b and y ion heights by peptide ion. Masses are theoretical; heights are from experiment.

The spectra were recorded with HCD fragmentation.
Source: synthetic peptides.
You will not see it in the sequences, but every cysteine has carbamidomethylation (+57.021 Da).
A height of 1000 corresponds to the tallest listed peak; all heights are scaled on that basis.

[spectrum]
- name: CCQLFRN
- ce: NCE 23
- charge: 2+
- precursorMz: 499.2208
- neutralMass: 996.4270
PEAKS
677.3729(1000) [y(5)]
436.2303(667) [y(3)]
433.1940(658) [b(6)^2]
549.3143(623) [y(4)]
289.1619(485) [y(2)]
321.0686(447) [b(2)]
449.1272(373) [b(3)]
562.2112(274) [b(4)]
837.4036(220) [y(6)]
419.2054(218) [y(6)^2]
865.3807(140) [b(6)]
133.0608(93) [y(1)]

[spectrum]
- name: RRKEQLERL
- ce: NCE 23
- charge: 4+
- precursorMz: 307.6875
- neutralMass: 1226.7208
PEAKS
417.2456(1000) [y(3)]
349.7065(422) [b(5)^2]
288.2030(311) [y(2)]
530.3297(295) [y(4)]
285.6772(148) [b(4)^2]
366.2160(80) [b(8)^3]
221.1559(62) [b(3)^2]
233.4734(45) [b(5)^3]
271.1681(42) [b(6)^3]
406.2485(40) [b(6)^2]
265.6685(29) [y(4)^2]
470.7698(19) [b(7)^2]
190.7872(18) [b(4)^3]
132.1019(15) [y(1)]
157.1084(14) [b(2)^2]

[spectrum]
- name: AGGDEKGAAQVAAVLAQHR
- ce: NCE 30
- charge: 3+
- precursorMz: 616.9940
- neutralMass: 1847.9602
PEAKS
757.3475(1000) [b(9)]
624.3576(790) [y(5)]
511.2736(653) [y(4)]
443.2067(628) [b(10)^2]
794.4631(596) [y(7)]
492.7409(513) [b(11)^2]
865.5002(495) [y(8)]
885.4061(490) [b(10)]
528.2595(472) [b(12)^2]
723.4260(399) [y(6)]
617.8544(317) [y(12)^2]
563.7780(297) [b(13)^2]
175.1190(282) [y(1)]
440.2365(174) [y(3)]
362.2166(154) [y(6)^2]
433.2538(143) [y(8)^2]
397.7352(128) [y(7)^2]
984.4745(123) [b(11)]
312.6824(114) [y(5)^2]
129.0659(106) [b(2)]
964.5687(102) [y(9)]
1126.5487(99) [b(13)]
379.1774(93) [b(9)^2]
558.2518(91) [b(6)]
686.3104(91) [b(8)]
613.3122(86) [b(14)^2]
312.1779(75) [y(2)]
1055.5116(68) [b(12)]
710.4126(55) [y(14)^2]
646.3651(50) [y(13)^2]
889.4688(46) [y(18)^2]
482.7880(46) [y(9)^2]
301.1143(41) [b(4)]
256.1404(41) [y(4)^2]
615.2733(39) [b(7)]
430.1569(38) [b(5)]
186.0873(22) [b(3)]

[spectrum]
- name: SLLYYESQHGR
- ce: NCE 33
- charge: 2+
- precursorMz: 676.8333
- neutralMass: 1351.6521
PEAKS
876.3959(1000) [y(7)]
1039.4592(878) [y(8)]
201.1234(772) [b(2)]
713.3325(508) [y(6)]
584.2899(398) [y(5)]
314.2074(391) [b(3)]
1152.5432(268) [y(9)]
520.2332(193) [y(8)^2]
576.7753(151) [y(9)^2]
438.7016(135) [y(7)^2]
369.1993(117) [y(3)]
232.1404(113) [y(2)]
497.2579(62) [y(4)]
175.1190(53) [y(1)]
477.2708(40) [b(4)]
357.1699(16) [y(6)^2]
292.6486(6) [y(5)^2]
633.3173(6) [y(10)^2]

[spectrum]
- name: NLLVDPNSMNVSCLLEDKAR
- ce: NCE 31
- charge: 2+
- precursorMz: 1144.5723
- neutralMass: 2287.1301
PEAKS
867.4191(1000) [y(15)^2]
341.2183(848) [b(3)]
228.1343(483) [b(2)]
1091.5514(353) [y(9)]
374.2510(277) [y(3)]
1304.6627(213) [y(11)]
924.9326(181) [y(16)^2]
1733.8309(169) [y(15)]
1190.6198(92) [y(10)]
1004.5193(85) [y(8)]
1031.0088(80) [y(18)^2]
440.2867(71) [b(4)]
489.2780(68) [y(4)]
175.1190(60) [y(1)]
731.4046(56) [y(6)]
761.8713(52) [y(13)^2]

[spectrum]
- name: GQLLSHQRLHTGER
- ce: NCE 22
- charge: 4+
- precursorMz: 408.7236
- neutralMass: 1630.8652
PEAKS
482.9357(1000) [y(12)^3]
445.2410(304) [y(11)^3]
186.0873(161) [b(2)]
407.5463(155) [y(10)^3]
610.8158(121) [y(10)^2]
378.5356(36) [y(9)^3]
498.7703(36) [y(8)^2]
567.2997(27) [y(9)^2]
299.1714(22) [b(3)]
462.2307(17) [y(4)]
667.3578(16) [y(11)^2]
434.7410(12) [y(7)^2]
361.1830(11) [y(3)]
231.6190(10) [y(4)^2]
175.1190(7) [y(1)]
585.8282(5) [b(10)^2]
486.5918(3) [b(13)^3]
599.2896(3) [y(5)]
525.6218(3) [y(13)^3]
304.1616(2) [y(2)]
412.2554(2) [b(4)]
300.1484(2) [y(5)^2]
332.8493(2) [y(8)^3]
356.6905(1) [y(6)^2]

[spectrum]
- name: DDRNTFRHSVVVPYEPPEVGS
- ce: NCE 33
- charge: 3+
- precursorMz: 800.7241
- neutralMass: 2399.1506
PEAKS
908.4423(1000) [b(15)^2]
713.8629(445) [b(12)^2]
585.2878(395) [y(6)]
843.9210(212) [b(14)^2]
664.3287(173) [b(11)^2]
1070.0164(170) [b(18)^2]
488.2351(59) [y(5)]
956.9686(48) [b(16)^2]
762.3893(44) [b(13)^2]
614.7945(38) [b(10)^2]
163.0713(37) [y(2)]
262.1397(36) [y(3)]
106.0499(27) [y(1)]
1119.5505(16) [b(19)^2]
387.1623(15) [b(3)]
565.2603(11) [b(9)^2]
974.4465(10) [y(9)]

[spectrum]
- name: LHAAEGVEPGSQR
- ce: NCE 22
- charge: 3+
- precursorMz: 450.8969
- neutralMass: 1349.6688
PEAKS
272.6455(1000) [y(5)^2]
544.2838(974) [y(5)]
678.3569(438) [b(7)]
579.2885(352) [b(6)]
807.3995(268) [b(8)]
447.2310(142) [y(4)]
339.6821(82) [b(7)^2]
673.3264(69) [y(6)]
522.2671(47) [b(5)]
390.2096(44) [y(3)]
404.2034(34) [b(8)^2]
322.1874(29) [b(3)]
251.1503(26) [b(2)]
337.1668(23) [y(6)^2]
303.1775(21) [y(2)]
393.2245(20) [b(4)]
175.1190(18) [y(1)]
290.1479(13) [b(6)^2]
224.1192(7) [y(4)^2]
452.7298(3) [b(9)^2]

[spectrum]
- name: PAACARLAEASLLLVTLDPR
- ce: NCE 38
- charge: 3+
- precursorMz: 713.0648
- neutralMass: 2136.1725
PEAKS
272.1717(1000) [y(2)]
700.3988(120) [y(6)]
813.4828(116) [y(7)]
175.1190(104) [y(1)]
470.7371(83) [b(9)^2]
601.3304(83) [y(5)]
549.7717(82) [b(11)^2]
1098.5360(74) [b(11)]
506.2556(66) [b(10)^2]
1211.6201(65) [b(12)]
169.0972(43) [b(2)]
926.5670(41) [y(8)]
940.4669(33) [b(9)]
606.3137(24) [b(12)^2]
240.1343(24) [b(3)]
811.4243(23) [b(8)]
740.3872(21) [b(7)]
370.6972(20) [b(7)^2]
1011.5040(20) [b(10)]
400.1649(12) [b(4)]
500.2827(9) [y(4)]

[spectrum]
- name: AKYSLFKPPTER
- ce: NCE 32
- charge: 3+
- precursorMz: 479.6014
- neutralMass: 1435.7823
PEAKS
599.3148(1000) [y(5)]
300.1610(369) [y(5)^2]
502.2620(346) [y(4)]
619.3324(202) [y(10)^2]
727.4097(130) [y(6)]
537.8007(109) [y(9)^2]
200.1394(108) [b(2)]
874.4781(93) [y(7)]
175.1190(66) [y(1)]
251.6346(41) [y(4)^2]
363.2027(41) [b(3)]
710.3872(38) [b(6)]
563.3188(31) [b(5)]
450.2347(25) [b(4)]
405.2092(25) [y(3)]
494.2847(24) [y(8)^2]
683.3799(22) [y(11)^2]
437.7427(20) [y(7)^2]
987.5622(19) [y(8)]
304.1616(14) [y(2)]
838.4822(12) [b(7)]
1074.5942(11) [y(9)]
355.6972(5) [b(6)^2]
468.2711(4) [b(8)^2]

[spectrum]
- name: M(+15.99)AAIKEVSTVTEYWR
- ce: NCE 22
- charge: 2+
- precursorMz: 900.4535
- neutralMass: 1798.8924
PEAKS
1269.6110(1000) [y(10)]
1397.7059(810) [y(11)]
1041.5000(752) [y(8)]
403.2010(619) [b(4)]
1140.5684(567) [y(9)]
290.1169(492) [b(3)]
759.4069(477) [b(7)]
660.3385(461) [b(6)]
1510.7900(417) [y(12)]
219.0798(409) [b(2)]
524.2616(324) [y(3)]
954.4680(323) [y(7)]
699.3566(288) [y(11)^2]
791.4172(284) [y(13)^2]
754.3519(252) [y(5)]
175.1190(240) [y(1)]
1276.6454(195) [b(12)]
1046.5551(171) [b(10)]